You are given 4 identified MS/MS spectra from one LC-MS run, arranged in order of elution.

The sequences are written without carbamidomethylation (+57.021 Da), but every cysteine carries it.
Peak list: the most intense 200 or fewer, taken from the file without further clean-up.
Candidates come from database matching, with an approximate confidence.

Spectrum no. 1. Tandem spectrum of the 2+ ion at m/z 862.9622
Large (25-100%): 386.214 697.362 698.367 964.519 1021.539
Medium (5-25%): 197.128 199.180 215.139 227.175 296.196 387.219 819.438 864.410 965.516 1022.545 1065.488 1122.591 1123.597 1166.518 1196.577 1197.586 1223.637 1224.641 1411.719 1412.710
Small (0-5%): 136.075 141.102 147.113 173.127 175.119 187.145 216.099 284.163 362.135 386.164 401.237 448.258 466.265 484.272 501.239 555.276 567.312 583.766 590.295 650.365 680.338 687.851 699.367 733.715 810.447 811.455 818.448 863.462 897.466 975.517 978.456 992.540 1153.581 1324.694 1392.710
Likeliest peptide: ITVSTTTGPGIPVDPNR
Confidence: 99%
Close rivals: none in contention
Modifications: none; Molecular formula: C74H125N21O26; Precursor mass error: -0.4 ppm; Bonds covered: 12 of 16; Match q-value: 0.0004; Residues whose order the peaks leave open: I1-T2, P9-G10, P12-V13, P15-N16
Interpreted peaks:
mz,ion
175.119,y1+
386.214,y3+
501.239,y4+
697.362,y6+
810.447,y7+
964.519,y9+
1021.539,y10+
1122.591,y11+
1223.637,y12+
1324.694,y13+
1411.719,y14+
215.139,b2+
401.237,b4+
680.338,y6-NH3+
197.128,b2-H2O+
296.196,b3-H2O+
484.272,b5-H2O+
897.466,b10-H2O+
187.145,a2+
387.219,y3+ M+1
698.367,y6+ M+1
699.367,y6+ M+2
965.516,y9+ M+1
1022.545,y10+ M+1
1123.597,y11+ M+1
1224.641,y12+ M+1

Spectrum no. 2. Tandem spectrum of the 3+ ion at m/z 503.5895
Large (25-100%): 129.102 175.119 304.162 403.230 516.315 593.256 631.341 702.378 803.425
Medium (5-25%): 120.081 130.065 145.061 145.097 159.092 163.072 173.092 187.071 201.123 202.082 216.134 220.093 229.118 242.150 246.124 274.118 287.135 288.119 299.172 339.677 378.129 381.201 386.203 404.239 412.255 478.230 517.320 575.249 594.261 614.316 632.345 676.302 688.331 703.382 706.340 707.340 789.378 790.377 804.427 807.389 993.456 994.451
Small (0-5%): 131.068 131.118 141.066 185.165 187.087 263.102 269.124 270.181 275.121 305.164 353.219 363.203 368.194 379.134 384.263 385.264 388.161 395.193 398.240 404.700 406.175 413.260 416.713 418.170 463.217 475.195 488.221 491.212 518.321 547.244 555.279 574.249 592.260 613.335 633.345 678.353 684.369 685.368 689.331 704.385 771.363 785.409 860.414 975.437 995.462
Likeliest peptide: SKFDDLTADLVER
Confidence: 99%
Close rivals: none in contention
Modifications: none; Molecular formula: C65H105N17O24; Precursor mass error: -3.4 ppm; Bonds covered: 11 of 12; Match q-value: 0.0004; Residues whose order the peaks leave open: S1-K2
Interpreted peaks:
mz,ion
175.119,y1+
304.162,y2+
403.230,y3+
516.315,y4+
631.341,y5+
702.378,y6+
803.425,y7+
216.134,b2+
363.203,b3+
478.230,b4+
593.256,b5+
706.340,b6+
807.389,b7+
993.456,b9+
287.135,y2-NH3+
386.203,y3-NH3+
613.335,y5-H2O+
614.316,y5-NH3+
684.369,y6-H2O+
785.409,y7-H2O+
575.249,b5-H2O+
688.331,b6-H2O+
789.378,b7-H2O+
395.193,b7-H2O++
860.414,b8-H2O+
975.437,b9-H2O+
488.221,b9-H2O++
145.097,internal TA-CO
173.092,internal TA
187.071,internal AD
201.123,internal DL-CO
229.118,internal DL
263.102,internal FD
288.119,internal TAD
378.129,internal FDD
491.212,internal FDDL
120.081,F immonium
305.164,y2+ M+1
379.134,internal FDD M+1
517.320,y4+ M+1
518.321,y4+ M+2
594.261,b5+ M+1
632.345,y5+ M+1
633.345,y5+ M+2
685.368,y6-H2O+ M+1
689.331,b6-H2O+ M+1
703.382,y6+ M+1
704.385,y6+ M+2
707.340,b6+ M+1
790.377,b7-H2O+ M+1
804.427,y7+ M+1
994.451,b9+ M+1
995.462,b9+ M+2

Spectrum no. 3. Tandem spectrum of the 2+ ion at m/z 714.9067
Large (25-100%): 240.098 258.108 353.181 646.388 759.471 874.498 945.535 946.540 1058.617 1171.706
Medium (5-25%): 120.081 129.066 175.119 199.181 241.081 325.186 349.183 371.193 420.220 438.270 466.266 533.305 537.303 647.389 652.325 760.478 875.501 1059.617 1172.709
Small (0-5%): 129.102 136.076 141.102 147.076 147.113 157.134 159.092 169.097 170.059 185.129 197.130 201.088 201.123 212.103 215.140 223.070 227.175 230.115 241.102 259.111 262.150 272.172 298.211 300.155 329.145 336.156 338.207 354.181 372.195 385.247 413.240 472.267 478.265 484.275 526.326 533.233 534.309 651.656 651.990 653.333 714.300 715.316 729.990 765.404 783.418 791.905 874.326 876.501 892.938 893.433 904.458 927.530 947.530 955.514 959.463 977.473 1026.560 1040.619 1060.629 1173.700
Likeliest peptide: EQLLADILLASSR
Confidence: 99%
Close rivals: none in contention
Modifications: none; Molecular formula: C62H109N17O21; Precursor mass error: +0.3 ppm; Bonds covered: 11 of 12; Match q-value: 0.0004; Residues whose order the peaks leave open: E1-Q2
Interpreted peaks:
mz,ion
175.119,y1+
262.150,y2+
349.183,y3+
420.220,y4+
533.305,y5+
646.388,y6+
759.471,y7+
874.498,y8+
945.535,y9+
1058.617,y10+
1171.706,y11+
258.108,b2+
371.193,b3+
484.275,b4+
783.418,b7+
927.530,y9-H2O+
240.098,b2-H2O+
241.081,b2-NH3+
353.181,b3-H2O+
466.266,b4-H2O+
537.303,b5-H2O+
652.325,b6-H2O+
230.115,a2+
157.134,internal LA-CO
185.129,internal LA
199.181,internal LL-CO
227.175,internal LL
298.211,internal LLA
300.155,internal LAD
385.247,internal LLAS
413.240,internal LLAD
241.102,b2-H2O+ M+1
259.111,b2+ M+1
354.181,b3-H2O+ M+1
372.195,b3+ M+1
534.309,y5+ M+1
647.389,y6+ M+1
653.333,b6-H2O+ M+1
760.478,y7+ M+1
875.501,y8+ M+1
876.501,y8+ M+2
946.540,y9+ M+1
1059.617,y10+ M+1
1060.629,y10+ M+2
1172.709,y11+ M+1

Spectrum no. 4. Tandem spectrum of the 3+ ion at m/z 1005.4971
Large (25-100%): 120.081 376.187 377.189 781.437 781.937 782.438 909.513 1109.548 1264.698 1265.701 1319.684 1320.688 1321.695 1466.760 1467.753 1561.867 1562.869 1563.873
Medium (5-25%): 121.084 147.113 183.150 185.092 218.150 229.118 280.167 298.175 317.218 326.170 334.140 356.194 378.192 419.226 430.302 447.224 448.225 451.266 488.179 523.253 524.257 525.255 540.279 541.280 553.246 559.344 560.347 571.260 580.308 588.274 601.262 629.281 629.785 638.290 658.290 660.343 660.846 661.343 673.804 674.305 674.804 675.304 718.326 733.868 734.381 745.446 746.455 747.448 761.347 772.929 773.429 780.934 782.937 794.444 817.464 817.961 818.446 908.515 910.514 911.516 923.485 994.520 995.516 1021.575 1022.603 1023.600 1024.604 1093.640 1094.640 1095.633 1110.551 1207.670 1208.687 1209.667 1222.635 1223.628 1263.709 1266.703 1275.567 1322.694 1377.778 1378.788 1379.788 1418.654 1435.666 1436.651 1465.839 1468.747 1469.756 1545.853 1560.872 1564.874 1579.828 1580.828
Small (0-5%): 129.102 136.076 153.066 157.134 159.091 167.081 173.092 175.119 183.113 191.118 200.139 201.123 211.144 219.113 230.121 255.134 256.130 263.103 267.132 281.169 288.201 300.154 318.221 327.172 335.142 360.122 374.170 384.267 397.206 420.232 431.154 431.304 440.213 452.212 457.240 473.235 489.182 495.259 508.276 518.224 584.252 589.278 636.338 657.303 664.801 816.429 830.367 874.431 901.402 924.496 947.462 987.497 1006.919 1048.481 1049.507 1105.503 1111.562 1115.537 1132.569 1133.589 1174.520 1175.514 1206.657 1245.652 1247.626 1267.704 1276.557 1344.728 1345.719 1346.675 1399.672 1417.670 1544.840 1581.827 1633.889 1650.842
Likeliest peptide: ATLGNMSPEFGSTAAIFPIDAETIEYLR
Confidence: 90%
Close rivals: none in contention
Modifications: none; Molecular formula: C135H208N32O44S; Precursor mass error: -1.6 ppm; Bonds covered: 19 of 27; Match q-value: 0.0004; Residues whose order the peaks leave open: A1-T2, L3-N5, S7-E9, S12-A14, T23-I24
Interpreted peaks:
mz,ion
175.119,y1+
288.201,y2+
451.266,y3+
580.308,y4+
794.444,y6+
923.485,y7+
994.520,y8+
1109.548,y9+
1222.635,y10+
1319.684,y11+
660.343,y11++
1466.760,y12+
733.868,y12++
1579.828,y13+
1650.842,y14+
173.092,b2+
457.240,b5+
588.274,b6+
901.402,b9+
1048.481,b10+
1105.503,b11+
1435.666,b15+
440.213,b5-NH3+
571.260,b6-NH3+
657.303,b7-H2O+
658.290,b7-NH3+
1174.520,b12-H2O+
1175.514,b12-NH3+
1275.567,b13-H2O+
1418.654,b15-NH3+
300.154,internal IDA
326.170,internal PID
334.140,internal EFG
374.170,internal PEF
397.206,internal PIDA
518.224,internal PEFGS
120.081,F immonium
136.076,Y immonium
121.084,F immonium M+1
327.172,internal PID M+1
335.142,internal EFG M+1
589.278,b6+ M+1
660.846,y11++ M+1
661.343,y11++ M+2
924.496,y7+ M+1
995.516,y8+ M+1
1110.551,y9+ M+1
1111.562,y9+ M+2
1320.688,y11+ M+1
1321.695,y11+ M+2
1322.694,y11+ M+3
1467.753,y12+ M+1
1468.747,y12+ M+2
1469.756,y12+ M+3
1580.828,y13+ M+1
1581.827,y13+ M+2
Probable co-eluting peptide: LDFAPSLGNAIYSVELVAK, 2+, precursor 1004.05. Ions: y1+ 147.113, y2+ 218.150, b2+ 229.118, y3+ 317.218, b3+ 376.187, y4+ 430.302, b4+ 447.224, y5+ 559.344, y7+ 745.446, y8+ 908.515, y15+ 1560.872

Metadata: Peptides were produced with trypsin as the protease. The instrument in this experiment was Q Exactive; ions were fragmented by HCD.